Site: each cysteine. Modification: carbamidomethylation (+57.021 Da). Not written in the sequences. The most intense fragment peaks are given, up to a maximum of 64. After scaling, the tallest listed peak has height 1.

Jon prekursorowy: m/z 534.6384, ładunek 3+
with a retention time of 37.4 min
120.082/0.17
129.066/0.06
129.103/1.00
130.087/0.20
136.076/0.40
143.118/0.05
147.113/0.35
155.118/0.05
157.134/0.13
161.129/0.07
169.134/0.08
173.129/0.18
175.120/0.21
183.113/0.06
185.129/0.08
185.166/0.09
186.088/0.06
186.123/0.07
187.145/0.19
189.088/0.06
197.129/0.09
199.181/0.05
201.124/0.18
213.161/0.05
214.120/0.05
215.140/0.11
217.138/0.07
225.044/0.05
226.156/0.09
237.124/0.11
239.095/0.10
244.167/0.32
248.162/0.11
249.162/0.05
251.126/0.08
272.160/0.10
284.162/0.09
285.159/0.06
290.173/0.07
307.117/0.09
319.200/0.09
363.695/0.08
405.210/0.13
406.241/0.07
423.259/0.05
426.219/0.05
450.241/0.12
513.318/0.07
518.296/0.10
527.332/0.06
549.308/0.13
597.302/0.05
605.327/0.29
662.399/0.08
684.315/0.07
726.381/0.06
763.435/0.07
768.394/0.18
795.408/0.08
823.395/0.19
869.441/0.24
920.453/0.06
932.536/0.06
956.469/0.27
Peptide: AGKKPEDITLVMATK - 0.99
Chemical formula: C70H124N18O22S | Error: +4.7 ppm | Intensity explained: 30% | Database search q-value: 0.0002 | Observed mass: 1600.893 Da | Order taken from the database: A1-G2, K3-D7
Labelled peaks: 147.113 (y_1), 248.162 (y_2), 319.200 (y_3), 450.241 (y_4), 549.308 (y_5), 662.399 (y_6), 763.435 (y_7), 129.066 (b_2), 726.381 (b_7), 363.695 (b_7++), 129.103 (y_1-H2O), 130.087 (y_1-NH3), 518.296 (b_10-H2O++)
Likely co-fragmented peptide: ISTYSITER [z=2] - 175.120 (y_1), 201.124 (b_2), 405.210 (y_3), 605.327 (y_5), 768.394 (y_6), 869.441 (y_7), 956.469 (y_8)

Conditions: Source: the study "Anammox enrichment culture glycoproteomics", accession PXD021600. Species in the dataset: Candidatus Kuenenia stuttgartensis and Candidatus Brocadia sapporoensis. Experimental condition: material: enrichment culture biomass. Cleaved with trypsin. Note that the data were acquired on Q Exactive with HCD fragmentation.